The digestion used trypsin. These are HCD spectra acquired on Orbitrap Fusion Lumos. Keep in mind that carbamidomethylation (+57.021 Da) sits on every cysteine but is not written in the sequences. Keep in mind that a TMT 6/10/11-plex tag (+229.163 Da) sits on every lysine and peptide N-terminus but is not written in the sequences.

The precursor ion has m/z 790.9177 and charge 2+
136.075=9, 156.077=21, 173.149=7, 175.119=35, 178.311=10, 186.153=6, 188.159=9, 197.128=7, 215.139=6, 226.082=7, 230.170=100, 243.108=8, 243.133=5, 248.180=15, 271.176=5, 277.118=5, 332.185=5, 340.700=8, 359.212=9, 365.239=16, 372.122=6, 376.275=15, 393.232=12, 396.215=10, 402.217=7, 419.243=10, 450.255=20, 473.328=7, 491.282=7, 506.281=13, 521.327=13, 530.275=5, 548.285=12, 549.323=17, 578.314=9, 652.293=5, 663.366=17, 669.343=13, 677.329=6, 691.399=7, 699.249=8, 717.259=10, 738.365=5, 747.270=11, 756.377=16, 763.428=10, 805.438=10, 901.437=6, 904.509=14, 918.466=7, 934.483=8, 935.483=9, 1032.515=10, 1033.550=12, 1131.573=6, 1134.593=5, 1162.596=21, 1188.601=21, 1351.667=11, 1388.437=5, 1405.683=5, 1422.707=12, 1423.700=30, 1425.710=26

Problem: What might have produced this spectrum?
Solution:
* YGVNQLEEMLR (0.99)

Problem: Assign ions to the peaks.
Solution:
175.119  y1
419.243  y3
548.285  y4
677.329  y5
918.466  y7
1032.515  y8
1131.573  y9
1188.601  y10
393.232  b1
450.255  b2
549.323  b3
663.366  b4
904.509  b6
1033.550  b7
1162.596  b8
271.176  y2-NH3
402.217  y3-NH3
530.275  y4-H2O
901.437  y7-NH3
365.239  a1
521.327  a3
1134.593  a8
136.075  Y immonium
230.170  whole tag

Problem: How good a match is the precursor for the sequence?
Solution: -1.4 ppm, based on a calculated m/z of 790.9188.

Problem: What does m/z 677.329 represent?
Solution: The peak at m/z 677.329 is assigned to y5, which represents the last 5 residues (EEMLR), charge 1+.

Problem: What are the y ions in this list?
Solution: y1, y3, y4, y5, y7, y8, y9 and y10.